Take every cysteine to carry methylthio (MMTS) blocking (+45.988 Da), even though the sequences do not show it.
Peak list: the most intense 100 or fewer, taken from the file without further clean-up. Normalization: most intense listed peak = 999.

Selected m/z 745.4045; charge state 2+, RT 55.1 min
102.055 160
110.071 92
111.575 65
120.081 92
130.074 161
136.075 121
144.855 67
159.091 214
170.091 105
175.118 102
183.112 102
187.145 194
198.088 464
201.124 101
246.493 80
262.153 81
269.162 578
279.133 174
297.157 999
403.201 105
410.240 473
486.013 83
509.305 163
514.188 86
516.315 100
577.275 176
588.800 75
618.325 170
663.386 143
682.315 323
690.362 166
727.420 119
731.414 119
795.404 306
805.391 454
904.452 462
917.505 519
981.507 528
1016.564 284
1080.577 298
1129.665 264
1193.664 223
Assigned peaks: 175.118 -> y1 +R, 682.315 -> y6, 795.404 -> y7 +L, 981.507 -> y9 +SV, 1080.577 -> y10 +V, 1193.664 -> y11 +L, 198.088 -> b2 +(+26.02)-NG, 297.157 -> b3 +V, 410.240 -> b4 +L, 509.305 -> b5 +V, 618.325 -> y6-CH4SO, 917.505 -> y9-CH4SO, 1129.665 -> y11-CH4SO, 170.091 -> a2, 269.162 -> a3
Peptide matches:
1) (+26.02)-NGVLVSVLGTTTM(+15.99)R (confidence 0.90)
Explained intensity: 58%
Backbone bonds with an ion: 7 of 13
Source protein: Mucin-5B (MUC5B, Q9HC84)
Position in protein: 5174-5187
Observed mass: 1488.794 Da

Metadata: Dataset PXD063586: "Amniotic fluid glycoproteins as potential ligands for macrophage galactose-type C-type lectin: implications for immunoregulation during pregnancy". The biological source of the sample is Homo sapiens. The study tests whether human amniotic fluid glycoproteins bind the macrophage galactose-type C-type lectin (MGL, CLEC10A), a possible immunoregulatory route during pregnancy. Amniotic fluid proteins were isolated by MGL pull-down and by the GalNAc-binding lectins WFL and VVL, and identified by LC-MS/MS. MGL-isolated proteins were also separated by gel into fractions. Sample details: material: amniotic fluid. The peptides come from proteins digested with trypsin. Instrument: Orbitrap Exploris 480.